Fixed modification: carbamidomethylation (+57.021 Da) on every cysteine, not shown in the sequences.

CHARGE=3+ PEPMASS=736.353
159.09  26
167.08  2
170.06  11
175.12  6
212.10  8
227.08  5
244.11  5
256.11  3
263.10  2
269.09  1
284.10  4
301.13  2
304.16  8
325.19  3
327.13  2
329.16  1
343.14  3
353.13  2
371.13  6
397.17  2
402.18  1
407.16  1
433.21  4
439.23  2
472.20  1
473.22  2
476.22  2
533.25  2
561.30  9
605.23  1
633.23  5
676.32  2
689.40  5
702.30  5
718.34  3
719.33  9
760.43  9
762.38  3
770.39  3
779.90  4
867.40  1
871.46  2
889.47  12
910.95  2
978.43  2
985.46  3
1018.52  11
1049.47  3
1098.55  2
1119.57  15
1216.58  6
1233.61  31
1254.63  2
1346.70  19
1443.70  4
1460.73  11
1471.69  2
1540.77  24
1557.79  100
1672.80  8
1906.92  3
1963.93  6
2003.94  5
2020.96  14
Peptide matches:
1. WGGSFDPNLNTEEAKKEER - 0.99
Formula: C95H143N27O34
Bonds covered: 16 of 18
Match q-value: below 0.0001
Peak annotations:
175.12 → y1+
304.16 → y2+
433.21 → y3+
561.30 → y4+
689.40 → y5+
760.43 → y6+
889.47 → y7+
1018.52 → y8+
1119.57 → y9+
1233.61 → y10+
1346.70 → y11+
1460.73 → y12+
1557.79 → y13+
1906.92 → y16+
1963.93 → y17+
2020.96 → y18+
244.11 → b2+
301.13 → b3+
871.46 → y7-H2O+
1216.58 → y10-NH3+
1443.70 → y12-NH3+
1540.77 → y13-NH3+
770.39 → y13-H2O++
2003.94 → y18-NH3+
212.10 → internal PN
263.10 → internal FD
325.19 → internal PNL
327.13 → internal DPN
407.16 → internal GSFD
439.23 → internal PNLN
159.09 → W immonium

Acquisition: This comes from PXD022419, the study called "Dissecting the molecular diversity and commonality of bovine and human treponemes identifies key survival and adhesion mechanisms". The sample: organism: Treponema phagedenis; material: cell pellet. Protein cleavage by trypsin. Acquisition instrument: Q Exactive.